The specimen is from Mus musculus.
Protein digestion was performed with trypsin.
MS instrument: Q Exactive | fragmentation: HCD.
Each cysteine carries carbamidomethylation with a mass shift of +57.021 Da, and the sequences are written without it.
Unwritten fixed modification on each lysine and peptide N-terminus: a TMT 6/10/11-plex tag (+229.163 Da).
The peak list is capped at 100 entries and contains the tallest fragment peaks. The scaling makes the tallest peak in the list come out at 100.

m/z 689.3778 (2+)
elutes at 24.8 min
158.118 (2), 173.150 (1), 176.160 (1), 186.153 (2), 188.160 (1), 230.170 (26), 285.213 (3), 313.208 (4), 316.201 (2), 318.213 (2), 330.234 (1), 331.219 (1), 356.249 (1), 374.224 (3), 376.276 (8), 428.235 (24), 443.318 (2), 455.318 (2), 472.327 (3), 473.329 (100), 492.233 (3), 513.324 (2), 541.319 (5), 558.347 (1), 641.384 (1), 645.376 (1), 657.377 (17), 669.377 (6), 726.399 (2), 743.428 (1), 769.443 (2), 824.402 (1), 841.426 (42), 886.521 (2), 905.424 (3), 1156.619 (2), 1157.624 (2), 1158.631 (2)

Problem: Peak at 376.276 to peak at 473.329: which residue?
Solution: Spacing 97.053 -> proline (P), residue mass 97.053.

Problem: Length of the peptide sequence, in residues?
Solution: Number of residues: 8.

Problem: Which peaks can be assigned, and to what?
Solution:
y1	376.276
y2	473.329
y4	645.376
y6	886.521
b2	492.233
b6	905.424
y2-H2O	455.318
b2-CH4SO	428.235
b3-CH4SO	541.319
b4-CH4SO	669.377
b5-CH4SO	726.399
b6-CH4SO	841.426
precursor-CH4SO^2	657.377
whole tag	230.170

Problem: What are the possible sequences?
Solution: M[Oxidation]DIQGDPK - almost certain, 99%

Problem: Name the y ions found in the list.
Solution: y1, y2, y4 and y6.

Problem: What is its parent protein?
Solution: Myosin-binding protein H (Mybph, P70402), residues 426 to 433.